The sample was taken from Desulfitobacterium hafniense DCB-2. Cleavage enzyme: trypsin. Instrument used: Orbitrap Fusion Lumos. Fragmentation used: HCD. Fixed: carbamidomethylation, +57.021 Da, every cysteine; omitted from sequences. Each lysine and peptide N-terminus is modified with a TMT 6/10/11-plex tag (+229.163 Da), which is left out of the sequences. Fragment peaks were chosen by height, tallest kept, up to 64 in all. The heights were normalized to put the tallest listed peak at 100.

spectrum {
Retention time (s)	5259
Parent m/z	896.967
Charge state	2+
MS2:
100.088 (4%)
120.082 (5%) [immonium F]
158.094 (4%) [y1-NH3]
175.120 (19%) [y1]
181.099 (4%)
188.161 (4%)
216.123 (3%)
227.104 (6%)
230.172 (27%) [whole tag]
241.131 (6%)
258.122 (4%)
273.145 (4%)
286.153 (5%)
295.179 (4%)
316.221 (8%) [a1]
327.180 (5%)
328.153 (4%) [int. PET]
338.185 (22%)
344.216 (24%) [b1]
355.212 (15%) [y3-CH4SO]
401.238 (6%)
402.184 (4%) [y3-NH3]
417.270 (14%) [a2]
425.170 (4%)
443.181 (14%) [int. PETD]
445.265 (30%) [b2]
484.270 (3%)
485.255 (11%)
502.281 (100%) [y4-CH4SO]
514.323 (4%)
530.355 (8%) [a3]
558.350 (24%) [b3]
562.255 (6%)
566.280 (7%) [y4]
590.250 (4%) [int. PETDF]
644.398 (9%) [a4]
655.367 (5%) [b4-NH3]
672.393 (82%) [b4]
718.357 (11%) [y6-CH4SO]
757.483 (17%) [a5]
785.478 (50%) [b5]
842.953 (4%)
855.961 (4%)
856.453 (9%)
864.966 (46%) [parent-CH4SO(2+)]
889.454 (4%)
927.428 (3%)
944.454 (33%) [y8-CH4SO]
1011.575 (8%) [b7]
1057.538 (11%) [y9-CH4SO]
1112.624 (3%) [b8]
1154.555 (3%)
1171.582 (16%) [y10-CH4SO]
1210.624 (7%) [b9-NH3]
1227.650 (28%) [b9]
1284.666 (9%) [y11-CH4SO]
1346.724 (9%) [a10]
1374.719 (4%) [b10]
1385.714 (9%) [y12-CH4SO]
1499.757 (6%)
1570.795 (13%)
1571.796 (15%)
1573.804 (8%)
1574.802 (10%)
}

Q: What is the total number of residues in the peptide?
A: It has 13 residues.

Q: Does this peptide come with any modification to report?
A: Yes (oxidation on M12).

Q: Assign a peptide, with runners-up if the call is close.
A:
  NTLNLPETDFPM[+15.9949]R (99%)

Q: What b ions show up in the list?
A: b1, b2, b3, b4, b5, b7, b8, b9 and b10.

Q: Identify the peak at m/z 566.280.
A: m/z: 566.280 | Ion: y4 | Description: the last 4 residues (FPMR), charge 1+

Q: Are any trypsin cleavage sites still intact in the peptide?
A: Count: 0.

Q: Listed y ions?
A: y1 and y4.